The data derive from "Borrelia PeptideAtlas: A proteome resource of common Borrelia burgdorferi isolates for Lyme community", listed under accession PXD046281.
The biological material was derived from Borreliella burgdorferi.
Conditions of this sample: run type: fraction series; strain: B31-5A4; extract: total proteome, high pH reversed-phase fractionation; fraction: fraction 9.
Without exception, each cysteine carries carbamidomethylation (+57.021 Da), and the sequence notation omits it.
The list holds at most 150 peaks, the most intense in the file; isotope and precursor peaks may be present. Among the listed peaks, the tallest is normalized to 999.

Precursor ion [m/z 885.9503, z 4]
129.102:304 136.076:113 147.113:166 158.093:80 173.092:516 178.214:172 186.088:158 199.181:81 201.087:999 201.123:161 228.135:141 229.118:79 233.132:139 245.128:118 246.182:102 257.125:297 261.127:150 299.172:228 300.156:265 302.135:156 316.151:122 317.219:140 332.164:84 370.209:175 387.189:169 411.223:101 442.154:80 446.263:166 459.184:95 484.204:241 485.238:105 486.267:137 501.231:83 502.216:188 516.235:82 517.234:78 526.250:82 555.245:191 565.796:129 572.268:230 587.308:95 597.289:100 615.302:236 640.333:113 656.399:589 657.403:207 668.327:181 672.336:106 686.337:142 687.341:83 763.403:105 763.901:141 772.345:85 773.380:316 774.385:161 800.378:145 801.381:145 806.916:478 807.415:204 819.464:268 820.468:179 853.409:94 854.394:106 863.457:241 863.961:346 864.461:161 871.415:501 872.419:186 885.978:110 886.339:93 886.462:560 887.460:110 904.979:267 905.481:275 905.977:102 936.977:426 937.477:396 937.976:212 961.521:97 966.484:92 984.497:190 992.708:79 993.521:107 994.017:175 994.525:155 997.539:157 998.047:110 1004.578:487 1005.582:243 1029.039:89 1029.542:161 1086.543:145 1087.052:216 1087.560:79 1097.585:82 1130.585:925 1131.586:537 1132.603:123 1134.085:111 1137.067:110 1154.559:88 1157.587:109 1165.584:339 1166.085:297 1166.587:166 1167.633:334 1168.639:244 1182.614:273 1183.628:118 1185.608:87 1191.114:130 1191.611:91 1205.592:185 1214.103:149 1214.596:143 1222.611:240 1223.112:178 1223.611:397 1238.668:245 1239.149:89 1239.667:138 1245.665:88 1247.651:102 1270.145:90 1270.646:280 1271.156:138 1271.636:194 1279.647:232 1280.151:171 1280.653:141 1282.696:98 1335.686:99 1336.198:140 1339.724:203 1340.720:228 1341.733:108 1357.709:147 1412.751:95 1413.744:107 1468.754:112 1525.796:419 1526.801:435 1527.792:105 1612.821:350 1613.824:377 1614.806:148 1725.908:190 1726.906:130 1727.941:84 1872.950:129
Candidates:
* AEVSDIANAILNGTDAIM[Oxidation]LSGETAYGKYPIEAVK, probability 0.99
Modifications: oxidation on M18; Formula: C155H250N38O54S; Theoretical neutral mass: 3539.7705 Da; Matched intensity: 72%; Observed mass: 3539.772 Da
Explained peaks: 201.087 is b2, 656.399 is y6, 173.092 is a2, 871.415 is b9, 1004.578 is y9, 806.916 is y15++, 1526.801 is y14 M+1, 936.977 is y17++, 1525.796 is y14, 1223.611 is y23++ M+2, 937.477 is y17++ M+1, 1613.824 is y15 M+1, 1612.821 is y15, 863.961 is y16++ M+1, 1165.584 is y22++, 1167.633 is y10, 129.102 is y1-H2O, 1166.085 is y22++ M+1, 257.125 is internal ANA, 1270.646 is y24-NH3++, 905.481 is y17-CH4SO++ M+1, 819.464 is y7, 904.979 is y17-CH4SO++, 300.156 is b3, 1238.668 is y11, 1168.639 is y10 M+1, 1005.582 is y9 M+1, 863.457 is y16++, 484.204 is b5-H2O, 1222.611 is y23++, 615.302 is b6, 299.172 is internal IAN, 1340.720 is y12 M+1, 1087.052 is y20++ M+1, 937.976 is y17++ M+2, 657.403 is y6 M+1, 807.415 is y15++ M+1, 1339.724 is y12, 984.497 is b10, 1725.908 is y16, 502.216 is b5, 872.419 is b9 M+1, 668.327 is b7-H2O, 820.468 is y7 M+1, 1223.112 is y23++ M+1, 994.017 is y18++ M+1, 370.209 is internal IANA, 387.189 is b4, 446.263 is y4, 147.113 is y1, 1166.587 is y22++ M+2, 201.123 is internal LS, 1029.542 is y19++ M+1, 864.461 is y16++ M+2, 186.088 is internal AN, 302.135 is internal VSD, 994.525 is y18++ M+2, 261.127 is internal IM[Oxidation], 1214.103 is y23-NH3++, 1614.806 is y15 M+2, 1086.543 is y20++, 801.381 is b8 M+1, 800.378 is b8, 1214.596 is y23-NH3++ M+1, 686.337 is b7, 228.135 is internal LN, 763.901 is y14++ M+1, 1336.198 is y25++ M+1, 317.219 is y3, 233.132 is internal IM[Oxidation]-CO, 1239.667 is y11 M+1, 1271.156 is y24-NH3++ M+1, 1726.906 is y16 M+1, 1872.950 is y17, 316.151 is internal EVS, 136.076 is immonium Y, 1468.754 is y13, 1137.067 is y21++, 1341.733 is y12 M+2, 993.521 is y18++, 854.394 is b9-NH3, 763.403 is y14++, 1527.792 is y14 M+2, 246.182 is y2, 905.977 is y17-CH4SO++ M+2, 411.223 is internal PIEA, 597.289 is b6-H2O, 1335.686 is y25++, 961.521 is y18-CH4SO++, 587.308 is a6, 853.409 is b9-H2O, 966.484 is b10-H2O, 1270.145 is y24-H2O++, 1029.039 is y19++, 332.164 is internal AIM[Oxidation], 687.341 is b7 M+1, 1097.585 is b11, 158.093 is internal AN-CO, 1087.560 is y20++ M+2, 229.118 is internal EV